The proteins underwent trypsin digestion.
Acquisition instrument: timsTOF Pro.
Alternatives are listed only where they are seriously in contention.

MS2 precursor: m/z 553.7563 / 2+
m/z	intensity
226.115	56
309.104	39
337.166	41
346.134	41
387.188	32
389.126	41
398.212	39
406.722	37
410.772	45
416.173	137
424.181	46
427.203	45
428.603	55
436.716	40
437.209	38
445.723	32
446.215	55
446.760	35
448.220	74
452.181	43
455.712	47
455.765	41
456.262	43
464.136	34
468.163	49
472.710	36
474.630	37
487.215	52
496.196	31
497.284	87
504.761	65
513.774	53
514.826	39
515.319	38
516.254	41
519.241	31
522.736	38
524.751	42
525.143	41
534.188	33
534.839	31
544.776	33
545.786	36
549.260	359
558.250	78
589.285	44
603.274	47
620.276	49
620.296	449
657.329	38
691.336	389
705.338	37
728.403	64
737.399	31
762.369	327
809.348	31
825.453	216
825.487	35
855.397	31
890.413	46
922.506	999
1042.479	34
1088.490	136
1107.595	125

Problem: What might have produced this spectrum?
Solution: TDQAAATSADR
Chance of being right: 0.99
Alternative assignments: none found

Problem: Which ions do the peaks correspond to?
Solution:
337.166 y7-H2O++
416.173 b4
436.716 y9-H2O++
437.209 y9-NH3++
445.723 y9++
448.220 y4
487.215 b5
549.260 y5
558.250 b6
603.274 y6-NH3
620.296 y6
691.336 y7
762.369 y8

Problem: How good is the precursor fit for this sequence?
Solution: The calculated m/z comes out at 553.7573, for an error of -1.7 ppm.